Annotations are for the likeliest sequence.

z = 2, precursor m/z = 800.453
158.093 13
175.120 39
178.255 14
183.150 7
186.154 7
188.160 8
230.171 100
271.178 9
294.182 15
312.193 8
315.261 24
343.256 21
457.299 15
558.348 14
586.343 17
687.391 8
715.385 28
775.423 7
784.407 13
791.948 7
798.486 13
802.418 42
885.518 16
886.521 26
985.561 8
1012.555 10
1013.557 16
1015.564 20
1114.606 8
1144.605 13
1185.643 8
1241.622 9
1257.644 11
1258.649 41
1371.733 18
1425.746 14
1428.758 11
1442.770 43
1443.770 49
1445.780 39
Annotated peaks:
175.120: y1 +R
798.486: y7
885.518: y8 +S
1257.644: y11 +NEE
343.256: b1 +[TMT6plex]-L
457.299: b2 +N
586.343: b3 +E
715.385: b4 +E
802.418: b5 +S
1012.555: b7 +PL
158.093: y1-NH3
271.178: y2-NH3
784.407: b5-H2O
315.261: a1
558.348: a3
687.391: a4
294.182: int. PLT-H2O
312.193: int. PLT
230.171: intact tag
Sequence: [TMT6plex]-LNEESPLTAQLR
ID confidence: almost certain, 99%
Mods: a TMT 6/10/11-plex tag on the N-terminus
Intensity explained: 53%

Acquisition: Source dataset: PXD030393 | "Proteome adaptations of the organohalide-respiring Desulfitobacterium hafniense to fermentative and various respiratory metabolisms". The biological material was derived from Desulfitobacterium hafniense DCB-2. Sample details: strain: DCB-2; material: cells; extract: OFF-Gel peptide fraction; fraction: 02. Digest: trypsin. The measurements used Orbitrap Fusion Lumos as the mass spectrometer and HCD for fragmentation.